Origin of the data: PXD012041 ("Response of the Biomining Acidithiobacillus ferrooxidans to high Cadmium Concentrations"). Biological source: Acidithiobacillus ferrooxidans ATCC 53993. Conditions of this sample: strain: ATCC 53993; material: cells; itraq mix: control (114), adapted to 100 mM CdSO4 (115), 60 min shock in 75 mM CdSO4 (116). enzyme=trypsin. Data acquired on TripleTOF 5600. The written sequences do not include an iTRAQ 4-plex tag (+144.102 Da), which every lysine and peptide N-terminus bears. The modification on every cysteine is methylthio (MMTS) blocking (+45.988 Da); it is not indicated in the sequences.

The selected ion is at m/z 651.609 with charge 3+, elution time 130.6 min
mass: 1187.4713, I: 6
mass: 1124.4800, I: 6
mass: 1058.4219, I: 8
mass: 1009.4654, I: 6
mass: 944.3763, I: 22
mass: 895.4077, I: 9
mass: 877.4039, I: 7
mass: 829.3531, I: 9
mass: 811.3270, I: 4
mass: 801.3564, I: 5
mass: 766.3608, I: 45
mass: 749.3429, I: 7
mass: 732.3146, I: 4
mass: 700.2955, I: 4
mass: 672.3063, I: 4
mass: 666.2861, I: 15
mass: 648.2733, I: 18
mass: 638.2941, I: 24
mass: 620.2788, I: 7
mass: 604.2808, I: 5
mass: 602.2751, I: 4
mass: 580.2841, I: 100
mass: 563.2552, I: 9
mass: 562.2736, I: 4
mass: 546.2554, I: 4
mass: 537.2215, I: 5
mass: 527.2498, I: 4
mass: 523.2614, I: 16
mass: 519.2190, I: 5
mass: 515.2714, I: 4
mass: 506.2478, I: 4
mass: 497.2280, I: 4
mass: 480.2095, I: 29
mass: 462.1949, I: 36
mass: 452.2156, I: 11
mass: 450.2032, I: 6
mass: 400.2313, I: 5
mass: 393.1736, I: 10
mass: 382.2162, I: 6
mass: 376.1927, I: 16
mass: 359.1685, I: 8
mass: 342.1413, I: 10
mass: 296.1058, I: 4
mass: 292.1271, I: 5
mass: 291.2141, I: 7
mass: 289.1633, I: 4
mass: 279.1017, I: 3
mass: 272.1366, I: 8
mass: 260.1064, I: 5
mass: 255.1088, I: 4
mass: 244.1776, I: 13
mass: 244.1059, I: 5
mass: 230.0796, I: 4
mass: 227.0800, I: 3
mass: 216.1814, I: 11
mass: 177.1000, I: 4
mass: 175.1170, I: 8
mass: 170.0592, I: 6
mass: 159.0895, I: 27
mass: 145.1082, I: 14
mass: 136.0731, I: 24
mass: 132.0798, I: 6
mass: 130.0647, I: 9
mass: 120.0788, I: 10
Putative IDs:
- VCSWYDNEWGFSNR (high)
Mods: only the fixed ones | Matched intensity: 80% | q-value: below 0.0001 | Precursor neutral mass: 1951.805 Da
Assignments:
- 175.1170: y1
- 289.1633: y2
- 376.1927: y3
- 523.2614: y4
- 580.2841: y5
- 766.3608: y6
- 895.4077: y7
- 1009.4654: y8
- 1124.4800: y9
- 244.1776: b1
- 393.1736: b2
- 480.2095: b3
- 666.2861: b4
- 829.3531: b5
- 944.3763: b6
- 1058.4219: b7
- 1187.4713: b8
- 272.1366: y2-NH3
- 359.1685: y3-NH3
- 562.2736: y5-H2O
- 563.2552: y5-NH3
- 749.3429: y6-NH3
- 877.4039: y7-H2O
- 462.1949: b3-H2O
- 648.2733: b4-H2O
- 811.3270: b5-H2O
- 216.1814: a1
- 452.2156: a3
- 638.2941: a4
- 801.3564: a5
- 230.0796: DN internal
- 244.1059: WG internal
- 292.1271: GFS internal
- 120.0788: imm F
- 136.0731: imm Y
- 159.0895: imm W
- 145.1082: cleaved tag